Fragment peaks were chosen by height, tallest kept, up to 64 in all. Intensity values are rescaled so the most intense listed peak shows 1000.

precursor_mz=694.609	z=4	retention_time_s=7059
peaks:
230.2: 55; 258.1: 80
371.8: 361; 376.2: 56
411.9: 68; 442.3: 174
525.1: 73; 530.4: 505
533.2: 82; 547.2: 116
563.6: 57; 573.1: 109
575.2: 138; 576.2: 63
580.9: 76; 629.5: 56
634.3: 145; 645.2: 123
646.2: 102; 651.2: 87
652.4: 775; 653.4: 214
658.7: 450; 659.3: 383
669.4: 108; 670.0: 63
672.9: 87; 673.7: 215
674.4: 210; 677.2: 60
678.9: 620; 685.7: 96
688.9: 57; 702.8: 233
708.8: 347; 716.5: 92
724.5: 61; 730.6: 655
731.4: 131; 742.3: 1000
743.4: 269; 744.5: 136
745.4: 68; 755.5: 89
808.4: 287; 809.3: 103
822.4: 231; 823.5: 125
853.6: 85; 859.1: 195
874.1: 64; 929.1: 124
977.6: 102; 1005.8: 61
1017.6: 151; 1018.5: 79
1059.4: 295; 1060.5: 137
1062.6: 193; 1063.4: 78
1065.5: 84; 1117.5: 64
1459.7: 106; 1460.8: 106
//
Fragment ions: 742.3 y7+ | 371.8 y7++ | 1059.4 y10+ | 530.4 y10++ | 658.7 y13++ | 808.4 y16++ | 929.1 y19++ | 977.6 y20++ | 1005.8 y21++ | 1062.6 y22++ | 442.3 b2+ | 652.4 b4+ | 822.4 b6+ | 411.9 b6++ | 580.9 b10++ | 1459.7 b13+ | 730.6 b13++ | 859.1 b16++ | 1017.6 b19++ | 634.3 b4-H2O+ | 653.4 b4+ isotope | 743.4 y7+ isotope | 823.5 b6+ isotope | 1060.5 y10+ isotope | 1460.8 b13+ isotope
Call: (tmt)-IVPLP(ox)GPP(ox)GAEGLP(ox)GSP(ox)GFP(ox)GPQGDR
ID confidence: very low
Observed mass: 2774.407 Da

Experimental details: The sample comes from Homo sapiens. Proteins were proteolysed with trypsin. MS2 spectra: CID, acquired on Orbitrap Fusion. Fragments were measured at unit resolution, so match them within 0.5 m/z.